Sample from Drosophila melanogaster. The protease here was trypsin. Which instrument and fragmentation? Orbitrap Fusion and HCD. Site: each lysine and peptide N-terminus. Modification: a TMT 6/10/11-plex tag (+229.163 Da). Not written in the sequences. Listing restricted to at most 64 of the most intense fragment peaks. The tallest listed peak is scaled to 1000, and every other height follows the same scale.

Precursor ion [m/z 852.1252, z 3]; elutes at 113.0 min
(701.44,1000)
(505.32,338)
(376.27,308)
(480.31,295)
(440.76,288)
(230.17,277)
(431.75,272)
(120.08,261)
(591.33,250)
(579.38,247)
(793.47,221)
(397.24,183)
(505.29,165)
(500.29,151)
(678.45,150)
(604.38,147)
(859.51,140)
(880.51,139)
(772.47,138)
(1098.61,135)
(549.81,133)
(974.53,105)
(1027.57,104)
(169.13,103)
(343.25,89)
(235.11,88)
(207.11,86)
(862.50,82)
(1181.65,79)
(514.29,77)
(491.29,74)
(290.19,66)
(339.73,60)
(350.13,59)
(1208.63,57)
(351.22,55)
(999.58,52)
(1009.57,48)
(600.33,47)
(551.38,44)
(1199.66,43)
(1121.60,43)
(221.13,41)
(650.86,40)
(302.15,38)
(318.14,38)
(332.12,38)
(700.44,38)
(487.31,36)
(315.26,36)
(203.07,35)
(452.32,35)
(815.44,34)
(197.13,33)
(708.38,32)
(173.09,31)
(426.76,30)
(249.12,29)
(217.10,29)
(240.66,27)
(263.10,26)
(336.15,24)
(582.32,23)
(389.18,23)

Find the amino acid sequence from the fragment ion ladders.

Precursor m/z 852.1252 at 3+ works out to 2553.354 Da neutral mass.

From a start of water plus a proton (19.018), the y ions read from the C-terminal end:
y1 376.27: +357.25 = K(+229.16)
y2 505.32: +129.05 = E
y3 604.38: +99.06 = V
y4 701.44: +97.06 = P
y5 772.47: +71.03 = A
y6 859.51: +87.04 = S
y7 974.53: +115.02 = D
y8 1121.60: +147.07 = F
y9 1208.63: +87.03 = S
Last y -> MH+ (whole peptide): 1345.73 = an unread stretch

The b ladder begins at 1.007 (a proton) and is read from the N-terminus:
b1 343.25: +342.24 = L/I with the terminal +229.16
b2 480.31: +137.06 = H
b3 579.38: +99.07 = V
b4 678.45: +99.07 = V
b5 793.47: +115.02 = D
b6 880.51: +87.04 = S
b7 1027.57: +147.06 = F
b8 1098.61: +71.04 = A
b9 1199.66: +101.05 = T

Between the cleavages of b 1199.66 and y 1208.63, by the precursor mass: 147.08 = F

The peptide LHVVDSFATFSFDSAPVEK is the match, with a theoretical mass of 2553.352 Da. Note that the steps do not separate L from I.

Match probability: 0.99
Fragment annotation: 120.08 = immonium F, 169.13 = int PV-CO, 173.09 = int AT, 197.13 = int PV, 203.07 = int DS, 207.11 = int SF-CO, 217.10 = int SF-H2O, 221.13 = int TF-CO, 230.17 = intact tag, 235.11 = int SF, 240.66 = b2²⁺, 249.12 = int TF, 263.10 = int FD, 290.19 = b3²⁺, 315.26 = a1, 318.14 = int TFS-H2O, 332.12 = int DSF-H2O, 336.15 = int TFS, 339.73 = b4²⁺, 343.25 = b1, 350.13 = int DSF, 351.22 = y4²⁺, 376.27 = y1, 397.24 = b5²⁺, 431.75 = b6-H2O²⁺, 440.76 = b6²⁺, 452.32 = a2, 480.31 = b2, 487.31 = y2-H2O, 505.29 = b7-H2O²⁺, 505.32 = y2, 514.29 = b7²⁺, 549.81 = b8²⁺, 551.38 = a3, 579.38 = b3, 591.33 = b9-H2O²⁺, 600.33 = b9²⁺, 604.38 = y3, 678.45 = b4, 701.44 = y4, 708.38 = b11-H2O²⁺, 772.47 = y5, 793.47 = b5, 859.51 = y6, 862.50 = b6-H2O, 880.51 = b6, 974.53 = y7, 999.58 = a7, 1009.57 = b7-H2O, 1027.57 = b7, 1098.61 = b8, 1121.60 = y8, 1181.65 = b9-H2O, 1199.66 = b9, 1208.63 = y9